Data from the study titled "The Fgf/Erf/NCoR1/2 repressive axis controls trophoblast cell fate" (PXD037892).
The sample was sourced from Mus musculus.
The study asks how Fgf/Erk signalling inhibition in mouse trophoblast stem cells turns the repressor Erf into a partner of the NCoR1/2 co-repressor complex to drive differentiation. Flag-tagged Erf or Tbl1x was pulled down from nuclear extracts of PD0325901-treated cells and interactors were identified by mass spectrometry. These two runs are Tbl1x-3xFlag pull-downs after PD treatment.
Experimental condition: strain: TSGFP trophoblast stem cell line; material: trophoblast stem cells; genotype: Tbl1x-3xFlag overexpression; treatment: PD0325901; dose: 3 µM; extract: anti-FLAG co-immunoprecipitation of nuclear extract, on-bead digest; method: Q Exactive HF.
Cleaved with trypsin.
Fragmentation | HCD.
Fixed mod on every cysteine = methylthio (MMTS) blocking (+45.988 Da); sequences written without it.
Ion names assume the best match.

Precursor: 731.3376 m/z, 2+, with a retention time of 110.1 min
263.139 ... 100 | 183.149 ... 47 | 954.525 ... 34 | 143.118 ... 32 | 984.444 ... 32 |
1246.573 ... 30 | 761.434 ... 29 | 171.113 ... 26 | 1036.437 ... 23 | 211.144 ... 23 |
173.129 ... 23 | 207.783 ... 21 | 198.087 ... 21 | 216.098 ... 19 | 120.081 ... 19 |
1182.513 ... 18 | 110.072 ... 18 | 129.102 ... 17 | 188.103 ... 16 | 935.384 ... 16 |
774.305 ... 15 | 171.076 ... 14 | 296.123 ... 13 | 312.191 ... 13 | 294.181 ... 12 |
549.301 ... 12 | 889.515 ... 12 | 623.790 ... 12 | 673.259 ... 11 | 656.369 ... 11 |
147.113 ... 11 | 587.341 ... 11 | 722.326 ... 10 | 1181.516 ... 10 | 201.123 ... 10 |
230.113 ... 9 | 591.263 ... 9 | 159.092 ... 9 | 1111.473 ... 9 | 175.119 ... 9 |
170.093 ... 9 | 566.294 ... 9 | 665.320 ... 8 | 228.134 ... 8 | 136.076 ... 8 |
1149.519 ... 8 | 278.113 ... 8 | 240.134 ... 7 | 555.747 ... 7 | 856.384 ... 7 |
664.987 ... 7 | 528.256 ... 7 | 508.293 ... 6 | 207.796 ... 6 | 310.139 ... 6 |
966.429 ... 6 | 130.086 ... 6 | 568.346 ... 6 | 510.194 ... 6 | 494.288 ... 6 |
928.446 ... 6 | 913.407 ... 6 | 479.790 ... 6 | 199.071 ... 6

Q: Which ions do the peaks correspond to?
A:
| m/z | ion |
|---|---|
| 263.139 | y2 |
| 528.256 | y5 |
| 935.384 | y8 |
| 1036.437 | y9 |
| 1149.519 | y10 |
| 1246.573 | y11 |
| 623.790 | y11++ |
| 216.098 | b2 |
| 198.087 | b2-H2O |
| 199.071 | b2-NH3 |
| 296.123 | b3-NH3 |
| 1111.473 | b10-NH3 |
| 555.747 | b10-H2O++ |
| 1181.516 | b11-H2O |
| 1182.513 | b11-NH3 |
| 591.263 | b11-H2O++ |
| 188.103 | a2 |
| 722.326 | p-H2O++ |
| 294.181 | internal PLT-H2O |
| 312.191 | internal PLT |
| 110.072 | immonium H |
| 120.081 | immonium F |
| 136.076 | immonium Y |

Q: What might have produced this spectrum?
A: {"QSPLTYEDHGAPF": "secure"}

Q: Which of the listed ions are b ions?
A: b2.